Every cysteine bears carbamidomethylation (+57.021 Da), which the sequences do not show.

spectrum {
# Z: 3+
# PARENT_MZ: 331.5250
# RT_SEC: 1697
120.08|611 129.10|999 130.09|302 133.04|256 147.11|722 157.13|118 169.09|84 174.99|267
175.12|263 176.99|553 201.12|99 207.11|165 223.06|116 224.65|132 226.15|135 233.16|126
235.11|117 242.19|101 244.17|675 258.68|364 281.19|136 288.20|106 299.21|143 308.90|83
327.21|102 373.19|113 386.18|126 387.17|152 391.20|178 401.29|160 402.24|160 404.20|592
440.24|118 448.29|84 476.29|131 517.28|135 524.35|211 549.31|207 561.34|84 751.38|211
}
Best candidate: LKSFICPK [secure]
Chemical formula: C46H77N11O11S; Calculated monoisotopic mass: 991.5525 Da; Precursor error: +0.7 ppm; Species: Homo sapiens; Stretches of unproven order: S3-F4
Peak assignments:
120.08: imm(F)
129.10: y1-H2O
130.09: y1-NH3
133.04: imm(C(cam))
147.11: y1
226.15: y2-H2O
242.19: b2
244.17: y2
386.18: y3-H2O
387.17: y3-NH3
404.20: y3
440.24: y7^2
448.29: a4
476.29: b4
517.28: y4
751.38: y6

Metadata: Derived from Homo sapiens. Experimental condition: material: ejaculated spermatozoa. Digestion protease: trypsin. Ions fragmented via HCD.